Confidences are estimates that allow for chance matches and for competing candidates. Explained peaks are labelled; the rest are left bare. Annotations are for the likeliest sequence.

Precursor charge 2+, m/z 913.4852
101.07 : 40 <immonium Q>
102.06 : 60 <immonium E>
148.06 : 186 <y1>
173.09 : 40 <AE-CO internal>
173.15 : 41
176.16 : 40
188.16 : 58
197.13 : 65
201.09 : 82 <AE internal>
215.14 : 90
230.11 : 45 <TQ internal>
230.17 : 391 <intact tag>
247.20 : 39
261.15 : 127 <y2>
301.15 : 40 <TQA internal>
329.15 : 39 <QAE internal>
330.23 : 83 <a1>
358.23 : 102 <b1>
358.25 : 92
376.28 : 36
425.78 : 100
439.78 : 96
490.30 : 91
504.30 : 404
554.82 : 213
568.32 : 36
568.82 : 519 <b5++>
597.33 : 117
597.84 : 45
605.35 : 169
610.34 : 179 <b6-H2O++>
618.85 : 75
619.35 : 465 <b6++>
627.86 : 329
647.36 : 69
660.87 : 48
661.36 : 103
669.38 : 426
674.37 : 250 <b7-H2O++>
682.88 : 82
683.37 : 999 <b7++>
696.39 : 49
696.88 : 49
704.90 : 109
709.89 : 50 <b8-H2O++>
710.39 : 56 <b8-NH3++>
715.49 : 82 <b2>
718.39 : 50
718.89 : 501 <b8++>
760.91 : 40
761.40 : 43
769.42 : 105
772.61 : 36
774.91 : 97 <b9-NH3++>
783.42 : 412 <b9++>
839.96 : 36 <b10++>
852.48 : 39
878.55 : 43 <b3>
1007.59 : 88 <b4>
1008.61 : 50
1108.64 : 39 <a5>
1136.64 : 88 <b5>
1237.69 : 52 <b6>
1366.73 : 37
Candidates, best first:
1. [TMT6plex]-QK[TMT6plex]YEETQAELE, probability 0.99
Modifications: a TMT 6/10/11-plex tag on the N-terminus and a TMT 6/10/11-plex tag on K2 | Chemical formula: C74[13C]8H130N16[15N]2O28 | Monoisotopic mass: 1824.9511 Da | Intensity explained: 60% | Backbone bonds with an ion: 10 of 10 | Precursor neutral mass: 1824.956 Da | Specificity: one end was not made by the enzyme

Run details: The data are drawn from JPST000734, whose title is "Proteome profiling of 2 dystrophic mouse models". The analysed material came from Mus musculus. Experimental condition: strain: C57BL/6 background; material: tibialis anterior muscle; health: mixed: healthy and Duchenne muscular dystrophy models; multiplexed genotypes: wild type, mdx, mdx52 (3 mice each); fraction: IEF fraction 29. Proteolytic enzyme: trypsin. The mass spectrometer used was Q Exactive, with HCD as the fragmentation method.